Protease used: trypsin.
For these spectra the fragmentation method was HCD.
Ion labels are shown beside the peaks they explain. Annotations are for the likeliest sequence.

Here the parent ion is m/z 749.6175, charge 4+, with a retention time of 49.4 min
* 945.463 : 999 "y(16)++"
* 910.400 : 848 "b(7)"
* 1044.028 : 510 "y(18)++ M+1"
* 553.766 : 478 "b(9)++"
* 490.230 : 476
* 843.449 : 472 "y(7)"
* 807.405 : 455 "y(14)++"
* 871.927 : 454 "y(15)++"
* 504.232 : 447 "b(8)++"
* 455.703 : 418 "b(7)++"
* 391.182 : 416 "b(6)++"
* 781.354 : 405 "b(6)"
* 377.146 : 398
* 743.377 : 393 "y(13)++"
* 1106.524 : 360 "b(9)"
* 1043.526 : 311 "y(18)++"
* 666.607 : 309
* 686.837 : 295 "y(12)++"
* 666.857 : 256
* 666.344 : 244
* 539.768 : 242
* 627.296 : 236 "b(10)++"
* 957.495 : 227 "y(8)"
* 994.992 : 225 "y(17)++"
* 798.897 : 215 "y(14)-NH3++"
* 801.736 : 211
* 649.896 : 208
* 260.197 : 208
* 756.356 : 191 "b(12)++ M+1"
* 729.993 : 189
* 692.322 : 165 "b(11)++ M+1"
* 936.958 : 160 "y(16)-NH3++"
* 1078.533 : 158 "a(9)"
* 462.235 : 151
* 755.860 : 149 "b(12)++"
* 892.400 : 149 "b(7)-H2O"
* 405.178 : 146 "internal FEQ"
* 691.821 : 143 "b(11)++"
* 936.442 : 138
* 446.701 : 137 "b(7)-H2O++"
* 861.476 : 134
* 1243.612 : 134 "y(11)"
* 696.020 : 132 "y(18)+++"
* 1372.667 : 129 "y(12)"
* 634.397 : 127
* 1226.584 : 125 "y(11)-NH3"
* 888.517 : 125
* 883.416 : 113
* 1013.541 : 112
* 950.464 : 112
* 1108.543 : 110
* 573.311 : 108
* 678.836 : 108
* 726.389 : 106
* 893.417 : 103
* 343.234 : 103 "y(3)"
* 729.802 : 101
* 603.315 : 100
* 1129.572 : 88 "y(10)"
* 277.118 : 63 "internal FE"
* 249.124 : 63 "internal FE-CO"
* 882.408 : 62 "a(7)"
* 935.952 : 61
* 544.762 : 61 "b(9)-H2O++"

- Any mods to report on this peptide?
  Yes, record carbamidomethylation on C22.

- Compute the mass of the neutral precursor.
  The value is 2994.441 Da, the product of (m/z − 1.00728) and 4.

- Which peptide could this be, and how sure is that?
  * RKHEDDEPVFEQIENTANPSRC(cam)PVK (prob. 99%)

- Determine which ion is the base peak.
  The peak at m/z 945.463 belongs to y(16)++, i.e. the last 16 residues (FEQIENTANPSRCPVK), charge 2+.

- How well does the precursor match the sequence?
  Computed m/z 749.6136, giving +5.2 ppm error.